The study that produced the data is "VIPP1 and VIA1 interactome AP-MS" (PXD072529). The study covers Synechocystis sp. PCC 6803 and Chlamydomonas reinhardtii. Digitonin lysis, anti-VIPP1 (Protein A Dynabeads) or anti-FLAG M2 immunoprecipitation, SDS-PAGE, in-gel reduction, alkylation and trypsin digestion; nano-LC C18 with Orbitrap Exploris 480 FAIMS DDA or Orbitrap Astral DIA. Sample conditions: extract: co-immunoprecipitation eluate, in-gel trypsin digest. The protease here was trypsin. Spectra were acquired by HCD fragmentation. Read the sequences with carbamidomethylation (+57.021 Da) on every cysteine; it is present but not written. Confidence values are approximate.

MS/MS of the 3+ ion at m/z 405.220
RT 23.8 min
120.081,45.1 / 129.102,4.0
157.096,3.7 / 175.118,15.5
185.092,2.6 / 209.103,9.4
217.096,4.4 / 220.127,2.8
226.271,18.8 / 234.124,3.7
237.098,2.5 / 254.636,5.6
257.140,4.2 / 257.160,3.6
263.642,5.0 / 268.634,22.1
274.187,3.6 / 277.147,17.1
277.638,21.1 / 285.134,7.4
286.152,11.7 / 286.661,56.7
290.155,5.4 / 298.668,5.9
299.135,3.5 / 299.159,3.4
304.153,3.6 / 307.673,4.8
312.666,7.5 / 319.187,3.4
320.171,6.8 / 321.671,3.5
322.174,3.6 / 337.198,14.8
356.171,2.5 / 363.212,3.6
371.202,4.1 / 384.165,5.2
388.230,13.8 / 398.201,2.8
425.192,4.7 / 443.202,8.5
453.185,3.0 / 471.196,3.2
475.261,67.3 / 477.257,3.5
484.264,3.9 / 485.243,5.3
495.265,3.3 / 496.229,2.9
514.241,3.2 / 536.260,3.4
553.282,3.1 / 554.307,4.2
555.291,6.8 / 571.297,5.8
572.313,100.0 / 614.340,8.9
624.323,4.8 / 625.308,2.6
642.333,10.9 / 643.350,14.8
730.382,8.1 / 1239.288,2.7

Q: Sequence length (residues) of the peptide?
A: 11 residues long.

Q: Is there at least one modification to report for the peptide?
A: Nope.

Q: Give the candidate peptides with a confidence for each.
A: KAHFSAPSNVR - confident, 99%

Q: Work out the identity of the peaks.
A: 175.118 [y1 +R] | 274.187 [y2 +V] | 388.230 [y3 +N] | 475.261 [y4 +S] | 572.313 [y5 +P] | 286.661 [y5^2+] | 643.350 [y6 +A] | 730.382 [y7 +S] | 337.198 [b3 +KAH] | 484.264 [b4 +F] | 571.297 [b5 +S] | 286.152 [b5^2+] | 642.333 [b6 +A] | 321.671 [b6^2+] | 257.160 [y2-NH3] | 371.202 [y3-NH3] | 554.307 [y5-H2O] | 555.291 [y5-NH3] | 319.187 [b3-H2O] | 320.171 [b3-NH3] | 234.124 [b4-NH3^2+] | 553.282 [b5-H2O] | 277.147 [b5-H2O^2+] | 277.638 [b5-NH3^2+] | 624.323 [b6-H2O] | 625.308 [b6-NH3] | 312.666 [b6-H2O^2+] | 614.340 [a6] | 157.096 [internal PS-CO] | 185.092 [internal PS] | 209.103 [internal AH] | 257.140 [internal HF-CO] | 285.134 [internal HF] | 299.135 [internal PSN] | 356.171 [internal AHF] | 398.201 [internal PSNV] | 443.202 [internal AHFS] | 120.081 [Imm-F]